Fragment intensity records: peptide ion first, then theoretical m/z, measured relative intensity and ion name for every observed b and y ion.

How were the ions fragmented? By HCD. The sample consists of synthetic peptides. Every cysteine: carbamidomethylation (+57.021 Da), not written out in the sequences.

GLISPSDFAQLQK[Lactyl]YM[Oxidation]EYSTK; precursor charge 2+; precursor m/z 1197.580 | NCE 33
m/z 147.113 (50) [y1]; m/z 171.113 (71) [b2]; m/z 248.160 (39) [y2]; m/z 284.197 (100) [b3]
m/z 335.193 (96) [y3]; m/z 371.229 (49) [b4]; m/z 498.256 (96) [y4]; m/z 627.298 (60) [y5]
m/z 774.334 (81) [y6]; m/z 888.446 (20) [b9]; m/z 937.397 (85) [y7]; m/z 1129.589 (17) [b11]
m/z 1137.513 (79) [y8]; m/z 1265.572 (75) [y9]; m/z 1378.656 (89) [y10]; m/z 1506.714 (51) [y11]
m/z 1577.752 (40) [y12]

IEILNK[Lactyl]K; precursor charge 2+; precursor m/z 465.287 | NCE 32
m/z 147.113 (11) [y1]; m/z 243.134 (98) [b2]; m/z 287.682 (3) [y4(2+)]; m/z 344.224 (4) [y5(2+)]
m/z 347.229 (24) [y2]; m/z 356.218 (8) [b3]; m/z 408.745 (1) [y6(2+)]; m/z 461.272 (38) [y3]
m/z 574.356 (61) [y4]; m/z 583.345 (1) [b5]; m/z 687.440 (100) [y5]; m/z 816.483 (47) [y6]

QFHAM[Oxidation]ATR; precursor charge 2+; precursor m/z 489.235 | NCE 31
m/z 175.119 (32) [y1]; m/z 276.134 (6) [b2]; m/z 276.167 (8) [y2]; m/z 283.142 (2) [y5(2+)]
m/z 347.204 (11) [y3]; m/z 351.671 (100) [y6(2+)]; m/z 413.193 (11) [b3]; m/z 425.205 (24) [y7(2+)]
m/z 484.230 (3) [b4]; m/z 494.239 (27) [y4]; m/z 565.276 (62) [y5]; m/z 702.303 (2) [b6]
m/z 702.335 (50) [y6]

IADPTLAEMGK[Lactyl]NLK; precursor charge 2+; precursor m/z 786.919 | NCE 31
m/z 147.113 (71) [y1]; m/z 185.128 (80) [b2]; m/z 260.197 (51) [y2]; m/z 300.155 (37) [b3]
m/z 374.240 (13) [y3]; m/z 446.234 (6) [y7(2+)]; m/z 481.752 (1) [y8(2+)]; m/z 498.256 (19) [b5]
m/z 574.356 (5) [y4]; m/z 600.302 (1) [b11(2+)]; m/z 611.340 (12) [b6]; m/z 631.377 (39) [y5]
m/z 637.345 (48) [y11(2+)]; m/z 682.377 (6) [b7]; m/z 762.418 (48) [y6]; m/z 811.420 (4) [b8]
m/z 891.460 (60) [y7]; m/z 942.460 (1) [b9]; m/z 962.498 (100) [y8]; m/z 999.482 (1) [b10]
m/z 1075.582 (25) [y9]; m/z 1176.629 (7) [y10]; m/z 1273.682 (31) [y11]; m/z 1313.641 (1) [b12]
m/z 1388.709 (5) [y12]; m/z 1459.746 (1) [y13]

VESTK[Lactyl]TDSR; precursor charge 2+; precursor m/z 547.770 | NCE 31
m/z 175.119 (7) [y1]; m/z 229.118 (54) [b2]; m/z 262.151 (51) [y2]; m/z 309.161 (1) [b5(2+)]
m/z 316.150 (7) [b3]; m/z 339.674 (5) [y5(2+)]; m/z 377.178 (9) [y3]; m/z 390.198 (7) [y6(2+)]
m/z 417.198 (2) [b4]; m/z 433.714 (5) [y7(2+)]; m/z 478.226 (31) [y4]; m/z 498.236 (2) [y8(2+)]
m/z 617.314 (1) [b5]; m/z 678.342 (27) [y5]; m/z 779.389 (23) [y6]; m/z 866.421 (100) [y7]
m/z 995.464 (23) [y8]

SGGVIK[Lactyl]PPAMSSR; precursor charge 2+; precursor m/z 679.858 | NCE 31
m/z 145.061 (2) [b2]; m/z 175.119 (16) [y1]; m/z 202.082 (13) [b3]; m/z 262.151 (4) [y2]
m/z 301.151 (37) [b4]; m/z 324.660 (1) [y6(2+)]; m/z 349.183 (12) [y3]; m/z 373.187 (13) [y7(2+)]
m/z 414.235 (12) [b5]; m/z 440.250 (2) [b9(2+)]; m/z 473.245 (2) [y8(2+)]; m/z 480.223 (1) [y4]
m/z 579.321 (1) [y10(2+)]; m/z 614.351 (4) [b6]; m/z 745.366 (100) [y7]; m/z 808.456 (1) [b8]
m/z 945.482 (20) [y8]; m/z 1058.566 (10) [y9]; m/z 1097.566 (1) [b11]; m/z 1157.635 (1) [y10]
m/z 1184.598 (2) [b12]

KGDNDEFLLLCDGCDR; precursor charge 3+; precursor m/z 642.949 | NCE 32
m/z 175.119 (56) [y1]; m/z 186.124 (8) [b2]; m/z 290.146 (8) [y2]; m/z 301.151 (6) [b3]
m/z 391.631 (20) [y6(2+)]; m/z 403.669 (3) [b7(2+)]; m/z 448.173 (13) [y7(2+)]; m/z 450.177 (4) [y3]
m/z 460.211 (6) [b8(2+)]; m/z 504.716 (2) [y8(2+)]; m/z 507.198 (74) [y4]; m/z 561.258 (2) [y9(2+)]
m/z 622.225 (48) [y5]; m/z 659.263 (5) [b6]; m/z 739.335 (2) [b13(2+)]; m/z 782.256 (100) [y6]
m/z 806.332 (54) [b7]; m/z 895.340 (62) [y7]; m/z 919.416 (87) [b8]; m/z 1008.424 (19) [y8]
m/z 1032.500 (40) [b9]; m/z 1121.508 (1) [y9]; m/z 1145.584 (15) [b10]

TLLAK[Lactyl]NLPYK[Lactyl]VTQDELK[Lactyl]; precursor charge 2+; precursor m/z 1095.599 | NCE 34
m/z 215.139 (100) [b2]; m/z 328.223 (49) [b3]; m/z 399.260 (69) [b4]; m/z 576.288 (28) [y4]
m/z 704.346 (34) [y5]; m/z 805.394 (78) [y6]; m/z 904.462 (60) [y7]; m/z 1364.694 (88) [y10]

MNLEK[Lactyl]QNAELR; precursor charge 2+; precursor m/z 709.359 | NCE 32
m/z 175.119 (100) [y1]; m/z 246.091 (97) [b2]; m/z 288.203 (46) [y2]; m/z 359.175 (20) [b3]
m/z 365.696 (2) [y6(2+)]; m/z 408.700 (2) [b6(2+)]; m/z 417.246 (9) [y3]; m/z 465.754 (4) [y7(2+)]
m/z 488.217 (8) [b4]; m/z 488.283 (14) [y4]; m/z 586.817 (4) [y9(2+)]; m/z 602.326 (24) [y5]
m/z 643.839 (1) [y10(2+)]; m/z 688.333 (7) [b5]; m/z 730.384 (59) [y6]; m/z 930.500 (90) [y7]
m/z 1059.543 (73) [y8]; m/z 1130.515 (2) [b9]; m/z 1172.627 (25) [y9]; m/z 1286.670 (10) [y10]

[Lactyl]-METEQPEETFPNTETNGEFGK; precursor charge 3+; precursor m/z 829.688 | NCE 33
m/z 147.113 (8) [y1]; m/z 204.134 (10) [y2]; m/z 351.203 (18) [y3]; m/z 480.245 (3) [y4]
m/z 537.267 (9) [y5]; m/z 597.275 (30) [y11(2+)]; m/z 651.310 (12) [y6]; m/z 670.810 (5) [y12(2+)]
m/z 752.357 (22) [y7]; m/z 881.400 (12) [y8]; m/z 898.902 (3) [y16(2+)]; m/z 982.448 (21) [y9]
m/z 1096.491 (16) [y10]; m/z 1193.543 (100) [y11]; m/z 1340.612 (10) [y12]; m/z 1441.659 (7) [y13]
m/z 1570.702 (4) [y14]; m/z 1796.797 (4) [y16]

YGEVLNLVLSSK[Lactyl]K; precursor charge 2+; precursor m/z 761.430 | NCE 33
m/z 147.113 (13) [y1]; m/z 221.092 (65) [b2]; m/z 347.229 (25) [y2]; m/z 350.135 (100) [b3]
m/z 434.261 (34) [y3]; m/z 449.203 (26) [b4]; m/z 521.293 (67) [y4]; m/z 562.287 (7) [b5]
m/z 634.377 (75) [y5]; m/z 676.330 (4) [b6]; m/z 733.445 (75) [y6]; m/z 789.414 (9) [b7]
m/z 846.529 (40) [y7]; m/z 888.483 (4) [b8]; m/z 960.572 (86) [y8]; m/z 1073.656 (84) [y9]
m/z 1172.725 (23) [y10]; m/z 1301.767 (5) [y11]; m/z 1358.789 (13) [y12]

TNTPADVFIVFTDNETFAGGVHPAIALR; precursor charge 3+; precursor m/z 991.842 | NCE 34
m/z 175.119 (17) [y1]; m/z 216.098 (68) [b2]; m/z 288.203 (7) [y2]; m/z 317.146 (22) [b3]
m/z 320.711 (1) [y6(2+)]; m/z 359.240 (21) [y3]; m/z 389.240 (4) [y7(2+)]; m/z 414.198 (1) [b4]
m/z 467.285 (1) [y9(2+)]; m/z 472.324 (7) [y4]; m/z 485.235 (4) [b5]; m/z 495.796 (5) [y10(2+)]
m/z 531.314 (5) [y11(2+)]; m/z 543.361 (6) [y5]; m/z 600.262 (2) [b6]; m/z 604.849 (4) [y12(2+)]
m/z 640.414 (100) [y6]; m/z 655.372 (6) [y13(2+)]; m/z 699.331 (4) [b7]; m/z 719.894 (2) [y14(2+)]
m/z 776.915 (6) [y15(2+)]; m/z 777.473 (48) [y7]; m/z 834.429 (6) [y16(2+)]; m/z 846.399 (3) [b8]
m/z 876.541 (8) [y8]; m/z 884.952 (9) [y17(2+)]; m/z 933.563 (17) [y9]; m/z 958.487 (20) [y18(2+)]
m/z 959.483 (16) [b9]; m/z 990.584 (62) [y10]; m/z 1008.021 (18) [y19(2+)]; m/z 1058.552 (1) [b10]
m/z 1061.621 (47) [y11]; m/z 1064.563 (7) [y20(2+)]; m/z 1138.097 (9) [y21(2+)]; m/z 1187.631 (3) [y22(2+)]
m/z 1208.690 (34) [y12]; m/z 1245.145 (2) [y23(2+)]; m/z 1280.663 (1) [y24(2+)]; m/z 1309.738 (29) [y13]
m/z 1329.190 (5) [y25(2+)]; m/z 1438.780 (8) [y14]; m/z 1552.823 (11) [y15]; m/z 1667.850 (9) [y16]
m/z 1768.898 (10) [y17]; m/z 1915.966 (10) [y18]

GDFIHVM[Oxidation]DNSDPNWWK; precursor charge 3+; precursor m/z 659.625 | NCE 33
m/z 147.113 (14) [y1]; m/z 173.056 (12) [b2]; m/z 320.124 (14) [b3]; m/z 333.192 (25) [y2]
m/z 365.687 (21) [y5(2+)]; m/z 433.208 (2) [b4]; m/z 519.271 (17) [y3]; m/z 523.224 (2) [b9(2+)]
m/z 566.740 (2) [b10(2+)]; m/z 570.267 (13) [b5]; m/z 633.314 (17) [y4]; m/z 669.336 (17) [b6]
m/z 730.367 (100) [y5]; m/z 772.833 (5) [y12(2+)]; m/z 816.371 (10) [b7]; m/z 829.375 (2) [y13(2+)]
m/z 845.394 (9) [y6]; m/z 931.398 (10) [b8]; m/z 932.426 (12) [y7]; m/z 1045.441 (3) [b9]
m/z 1132.473 (2) [b10]; m/z 1161.496 (2) [y9]; m/z 1247.500 (4) [b11]; m/z 1458.595 (2) [b13]